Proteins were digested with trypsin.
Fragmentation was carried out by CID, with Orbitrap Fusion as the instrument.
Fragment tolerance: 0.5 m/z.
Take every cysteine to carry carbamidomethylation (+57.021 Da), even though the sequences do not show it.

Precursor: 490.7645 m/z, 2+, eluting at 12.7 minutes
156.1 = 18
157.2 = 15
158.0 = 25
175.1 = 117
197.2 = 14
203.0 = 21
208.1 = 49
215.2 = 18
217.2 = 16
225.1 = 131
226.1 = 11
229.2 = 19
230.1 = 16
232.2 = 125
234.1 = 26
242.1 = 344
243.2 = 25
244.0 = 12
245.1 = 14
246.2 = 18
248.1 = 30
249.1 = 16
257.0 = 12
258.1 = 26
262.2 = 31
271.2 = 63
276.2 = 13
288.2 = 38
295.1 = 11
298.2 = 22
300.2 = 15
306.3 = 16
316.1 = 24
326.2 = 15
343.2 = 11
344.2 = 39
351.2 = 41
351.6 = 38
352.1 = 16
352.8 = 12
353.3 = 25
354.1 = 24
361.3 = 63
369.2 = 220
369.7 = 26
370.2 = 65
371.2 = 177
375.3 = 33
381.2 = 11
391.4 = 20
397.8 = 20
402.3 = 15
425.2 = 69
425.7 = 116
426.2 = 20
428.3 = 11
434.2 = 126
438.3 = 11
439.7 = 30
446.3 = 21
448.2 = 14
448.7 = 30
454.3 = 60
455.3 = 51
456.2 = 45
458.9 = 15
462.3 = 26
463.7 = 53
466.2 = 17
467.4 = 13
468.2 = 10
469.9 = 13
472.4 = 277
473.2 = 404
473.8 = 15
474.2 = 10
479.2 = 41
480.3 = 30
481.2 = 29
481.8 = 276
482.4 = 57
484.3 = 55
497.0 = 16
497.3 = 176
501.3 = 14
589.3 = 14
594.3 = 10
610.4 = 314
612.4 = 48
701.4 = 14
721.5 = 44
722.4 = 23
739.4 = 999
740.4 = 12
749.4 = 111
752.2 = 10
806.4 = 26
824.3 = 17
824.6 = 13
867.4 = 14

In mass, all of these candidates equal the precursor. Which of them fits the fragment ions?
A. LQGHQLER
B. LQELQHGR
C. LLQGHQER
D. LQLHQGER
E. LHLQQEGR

Option B: LQELQHGR. Matching b and y ions: 7 for A, 17 for B, 4 for C, 10 for D and 10 for E.

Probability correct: 0.99
Peak identities: y1 = 175.1 | b2-NH3 = 225.1 | y2 = 232.2 | b2 = 242.1 | y3-H2O = 351.2 | b3-H2O = 353.3 | y3 = 369.2 | b3 = 371.2 | y7++ = 434.2 | prec-H2O++ = 481.8 | b4 = 484.3 | y4 = 497.3 | y5 = 610.4 | b5 = 612.4 | y6 = 739.4 | y6 iso1 = 740.4 | b6 = 749.4 | b7 = 806.4